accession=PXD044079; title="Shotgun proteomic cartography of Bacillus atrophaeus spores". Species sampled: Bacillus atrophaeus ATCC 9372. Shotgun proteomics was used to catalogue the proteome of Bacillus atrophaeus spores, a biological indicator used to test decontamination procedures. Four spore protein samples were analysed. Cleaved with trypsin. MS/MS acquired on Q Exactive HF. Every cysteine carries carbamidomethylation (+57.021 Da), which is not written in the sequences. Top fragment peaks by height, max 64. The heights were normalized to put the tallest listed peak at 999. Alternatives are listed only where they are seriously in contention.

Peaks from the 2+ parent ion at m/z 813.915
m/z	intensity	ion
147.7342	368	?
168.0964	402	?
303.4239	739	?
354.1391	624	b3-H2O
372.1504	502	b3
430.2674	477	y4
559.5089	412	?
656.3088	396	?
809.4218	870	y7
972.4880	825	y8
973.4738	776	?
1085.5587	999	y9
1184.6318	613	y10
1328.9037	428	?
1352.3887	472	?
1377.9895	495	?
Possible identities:
#1 ENQAVIYHQNPSVK, highly likely
Formula: C71H111N21O23
Calculated monoisotopic mass: 1625.8162 Da
Bonds covered: 6 of 13
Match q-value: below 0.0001
From protein: Epimerase (BATR1942_07235, A0ABN3ZCH7)
Residues: 244-257
Taxon: Bacillus atrophaeus
Precursor neutral mass: 1625.815 Da
Residues the ladder does not order: E1-Q3, H8-N10, P11-K14